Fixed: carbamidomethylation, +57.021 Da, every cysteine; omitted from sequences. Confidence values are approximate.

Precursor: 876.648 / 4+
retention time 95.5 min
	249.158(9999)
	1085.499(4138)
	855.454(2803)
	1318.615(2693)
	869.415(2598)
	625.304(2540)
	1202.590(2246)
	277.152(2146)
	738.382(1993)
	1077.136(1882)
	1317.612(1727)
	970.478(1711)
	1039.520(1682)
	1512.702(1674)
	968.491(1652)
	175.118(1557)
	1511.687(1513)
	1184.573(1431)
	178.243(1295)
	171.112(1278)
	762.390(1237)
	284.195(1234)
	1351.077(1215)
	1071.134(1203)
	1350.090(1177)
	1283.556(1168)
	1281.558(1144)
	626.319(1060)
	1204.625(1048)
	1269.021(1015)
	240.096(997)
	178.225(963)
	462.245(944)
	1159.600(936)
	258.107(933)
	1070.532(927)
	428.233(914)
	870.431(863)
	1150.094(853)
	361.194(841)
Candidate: YIEQATVHSSMNEMLEEGHDYAVMLYTWR
Posterior probability: 90%
Could also be: none
Modifications: none
Monoisotopic mass: 3502.5632 Da
Explained intensity: 62%
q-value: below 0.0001
Protein match: Cytoplasmic FMR1-interacting protein 2 (Cyfip2, Q5SQX6)
Organism: Mus musculus
Measured neutral mass: 3502.563 Da
Assignments: AV internal 171.112 | y1 175.118 | EQ-18 internal 240.096 | a2 249.158 | EQ internal 258.107 | b2 277.152 | y2 361.194 | y3 462.245 | y4 625.304 | y5 738.382 | y6 869.415 | y7 968.491 | y8 1039.520 | y9-18 1184.573 | y9 1202.590 | y21(2+) 1281.558 | y10 1317.612 | y10 13C 1318.615 | y22(2+) 1350.090 | y12 1511.687 | y12 13C 1512.702

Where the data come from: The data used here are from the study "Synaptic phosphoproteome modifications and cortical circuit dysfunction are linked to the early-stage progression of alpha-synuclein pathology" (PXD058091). Sampled organism(s): Mus musculus. Sample details: strain: C57; material: sensorimotor cortex homogenate; treatment: alpha-synuclein preformed fibrils; time: 3 months post-injection; extract: phosphopeptide enrichment (PolyMAC). Digestion: trypsin. MS/MS on Orbitrap Fusion Lumos, fragmentation by HCD.